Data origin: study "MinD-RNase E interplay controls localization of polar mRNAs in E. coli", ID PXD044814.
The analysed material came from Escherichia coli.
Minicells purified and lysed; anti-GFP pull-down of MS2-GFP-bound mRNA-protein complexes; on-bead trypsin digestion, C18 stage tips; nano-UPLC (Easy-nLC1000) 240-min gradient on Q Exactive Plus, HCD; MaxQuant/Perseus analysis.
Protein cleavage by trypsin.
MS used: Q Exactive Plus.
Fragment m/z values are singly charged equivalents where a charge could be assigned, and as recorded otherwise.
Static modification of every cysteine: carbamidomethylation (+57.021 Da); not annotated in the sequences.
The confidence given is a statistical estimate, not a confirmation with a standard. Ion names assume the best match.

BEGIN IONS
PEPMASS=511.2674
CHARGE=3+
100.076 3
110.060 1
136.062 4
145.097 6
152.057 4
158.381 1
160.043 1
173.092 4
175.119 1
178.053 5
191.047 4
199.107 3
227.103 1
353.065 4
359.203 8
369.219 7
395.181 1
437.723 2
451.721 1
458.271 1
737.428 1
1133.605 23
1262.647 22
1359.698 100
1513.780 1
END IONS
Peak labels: 175.12 y1; 359.20 y3; 458.27 y4; 1133.61 y10; 1262.65 y11; 1359.70 y12; 173.09 b2; 145.10 a2; 199.11 internal TP; 227.10 internal PE
Candidate: ATPEGARDYLVPSR
Conf.: highly likely
PTMs: none | Monoisotopic mass: 1530.7791 Da | Mass error: +0.9 ppm | Matched intensity: 81% | Protein: Aspartate--tRNA ligase (aspS, Q8XCI7) | Observed mass: 1530.780 Da | Residues whose order the peaks leave open: A1-T2, G5-L10, P12-S13